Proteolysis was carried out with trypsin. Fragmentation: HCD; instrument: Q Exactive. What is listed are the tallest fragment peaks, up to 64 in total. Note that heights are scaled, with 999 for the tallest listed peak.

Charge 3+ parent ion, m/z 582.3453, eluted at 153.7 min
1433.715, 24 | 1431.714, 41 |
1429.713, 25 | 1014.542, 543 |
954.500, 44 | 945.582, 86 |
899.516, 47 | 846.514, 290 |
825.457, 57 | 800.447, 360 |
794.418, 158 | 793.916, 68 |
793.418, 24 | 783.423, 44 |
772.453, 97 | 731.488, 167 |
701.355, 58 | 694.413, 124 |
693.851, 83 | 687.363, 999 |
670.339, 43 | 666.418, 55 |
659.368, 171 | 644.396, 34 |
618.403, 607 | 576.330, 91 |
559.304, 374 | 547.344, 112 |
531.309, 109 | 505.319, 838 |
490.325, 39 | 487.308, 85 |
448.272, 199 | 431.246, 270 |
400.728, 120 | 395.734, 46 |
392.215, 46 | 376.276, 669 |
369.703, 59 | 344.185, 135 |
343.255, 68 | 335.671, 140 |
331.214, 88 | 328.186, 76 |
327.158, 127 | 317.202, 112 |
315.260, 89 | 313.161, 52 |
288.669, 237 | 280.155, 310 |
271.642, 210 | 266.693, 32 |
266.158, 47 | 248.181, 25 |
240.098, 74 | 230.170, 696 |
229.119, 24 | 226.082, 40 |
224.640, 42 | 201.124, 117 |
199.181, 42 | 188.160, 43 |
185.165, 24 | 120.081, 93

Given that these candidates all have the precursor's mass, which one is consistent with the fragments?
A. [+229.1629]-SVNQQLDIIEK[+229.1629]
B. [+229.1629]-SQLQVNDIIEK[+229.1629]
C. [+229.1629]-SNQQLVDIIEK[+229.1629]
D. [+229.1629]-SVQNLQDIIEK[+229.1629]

Chosen: C ([+229.1629]-SNQQLVDIIEK[+229.1629]).

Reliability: very strong
Ion assignments: 376.276 y(1) | 505.319 y(2) | 618.403 y(3) | 731.488 y(4) | 846.514 y(5) | 945.582 y(6) | 317.202 b(1) | 431.246 b(2) | 559.304 b(3) | 687.363 b(4) | 800.447 b(5) | 899.516 b(6) | 1014.542 b(7) | 487.308 y(2)-H2O | 670.339 b(4)-NH3 | 783.423 b(5)-NH3 | 531.309 a(3) | 659.368 a(4) | 772.453 a(5) | 201.124 internal DI-CO | 229.119 internal DI | 328.186 internal LVD | 230.170 tag ion
Probable co-eluting peptide: [+229.1629]-IFGFMEEERK[+229.1629], charge 3, m/z 581.99; its peaks: 490.325 b(2) | 547.344 b(3) | 694.413 b(4) | 825.457 b(5) | 954.500 b(6)